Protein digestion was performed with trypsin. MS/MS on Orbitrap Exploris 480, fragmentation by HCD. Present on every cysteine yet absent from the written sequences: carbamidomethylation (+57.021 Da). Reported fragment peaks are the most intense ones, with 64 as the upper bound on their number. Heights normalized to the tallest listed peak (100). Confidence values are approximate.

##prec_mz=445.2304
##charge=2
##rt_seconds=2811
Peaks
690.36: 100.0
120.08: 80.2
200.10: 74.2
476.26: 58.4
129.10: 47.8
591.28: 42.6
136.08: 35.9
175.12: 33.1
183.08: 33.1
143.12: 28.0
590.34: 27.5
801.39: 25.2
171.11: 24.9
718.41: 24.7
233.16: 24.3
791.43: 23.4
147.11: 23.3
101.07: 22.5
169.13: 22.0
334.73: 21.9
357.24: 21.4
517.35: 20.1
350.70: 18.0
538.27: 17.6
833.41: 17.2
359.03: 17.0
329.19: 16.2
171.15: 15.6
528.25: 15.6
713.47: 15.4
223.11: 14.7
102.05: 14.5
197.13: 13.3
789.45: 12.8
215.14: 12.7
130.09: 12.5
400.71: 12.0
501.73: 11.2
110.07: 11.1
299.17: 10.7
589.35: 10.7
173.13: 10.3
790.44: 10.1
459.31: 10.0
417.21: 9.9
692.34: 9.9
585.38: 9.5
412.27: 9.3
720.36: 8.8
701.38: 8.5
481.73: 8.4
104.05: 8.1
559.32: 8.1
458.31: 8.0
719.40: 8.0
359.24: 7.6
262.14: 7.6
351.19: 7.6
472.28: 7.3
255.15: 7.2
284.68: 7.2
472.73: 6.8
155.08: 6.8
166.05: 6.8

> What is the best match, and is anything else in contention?
#1 AQVDFGPR: secure, 99%

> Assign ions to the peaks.
imm. Q at 101.07 | imm. F at 120.08 | y1+ at 175.12 | b2-NH3+ at 183.08 | b2+ at 200.10 | y2-NH3+ at 255.15 | b3+ at 299.17 | y3+ at 329.19 | y7-H2O++ at 400.71 | y4+ at 476.26 | y5+ at 591.28 | y6+ at 690.36 | y7-NH3+ at 801.39

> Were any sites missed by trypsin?
No.

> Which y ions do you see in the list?
y1, y3, y4, y5 and y6.

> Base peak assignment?
The ion at m/z 690.36 is y6+, corresponding to the last 6 residues (VDFGPR), charge 1+.

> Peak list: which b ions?
b2 and b3.